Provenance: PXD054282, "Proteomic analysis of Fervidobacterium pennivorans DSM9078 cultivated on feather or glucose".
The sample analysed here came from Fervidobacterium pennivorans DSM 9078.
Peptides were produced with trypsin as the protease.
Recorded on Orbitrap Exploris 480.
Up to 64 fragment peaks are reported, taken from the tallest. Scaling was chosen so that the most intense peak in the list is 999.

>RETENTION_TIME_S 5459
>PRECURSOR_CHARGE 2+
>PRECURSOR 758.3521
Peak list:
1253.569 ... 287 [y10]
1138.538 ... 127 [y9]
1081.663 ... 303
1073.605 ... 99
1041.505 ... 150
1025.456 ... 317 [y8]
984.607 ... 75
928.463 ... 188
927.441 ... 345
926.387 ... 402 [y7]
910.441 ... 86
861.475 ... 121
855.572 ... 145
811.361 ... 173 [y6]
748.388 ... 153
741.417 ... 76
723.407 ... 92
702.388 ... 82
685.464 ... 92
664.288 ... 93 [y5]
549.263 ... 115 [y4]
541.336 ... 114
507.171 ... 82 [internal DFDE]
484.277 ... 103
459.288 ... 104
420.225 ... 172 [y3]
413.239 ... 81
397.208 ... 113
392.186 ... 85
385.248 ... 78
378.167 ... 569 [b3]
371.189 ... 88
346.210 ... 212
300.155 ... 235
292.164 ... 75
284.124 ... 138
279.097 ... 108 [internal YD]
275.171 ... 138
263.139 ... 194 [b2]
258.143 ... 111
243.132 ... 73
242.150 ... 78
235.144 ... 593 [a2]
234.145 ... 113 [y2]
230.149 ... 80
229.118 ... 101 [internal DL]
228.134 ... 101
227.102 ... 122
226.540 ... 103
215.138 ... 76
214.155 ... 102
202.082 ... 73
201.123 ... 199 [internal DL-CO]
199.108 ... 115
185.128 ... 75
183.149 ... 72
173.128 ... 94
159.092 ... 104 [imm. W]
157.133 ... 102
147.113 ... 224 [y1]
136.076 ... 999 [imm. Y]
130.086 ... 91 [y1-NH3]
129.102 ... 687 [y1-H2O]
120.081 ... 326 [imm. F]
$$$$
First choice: VYDLVDFDEWSK
Probability correct: 99%
Lower-ranked matches: none
Elemental formula: C71H98N14O23 | Calculated mass: 1514.6929 Da | Precursor error: -2.2 ppm | Matched intensity: 55% | Backbone bonds with an ion: 10 of 11 | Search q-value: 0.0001 | Protein match: DNA polymerase III, delta subunit (Ferpe_0235, H9UA41) | Position in protein: 57-68 | Organism: Fervidobacterium pennivorans | Observed mass: 1514.690 Da
Further peaks fit a co-eluting peptide: TKLEEFINSQPEGIVQVLVK/3 at m/z 757.76, with 230.149 = b2, 685.464 = y6, 748.388 = b6, 855.572 = y8, 861.475 = b7, 984.607 = y9, 1081.663 = y10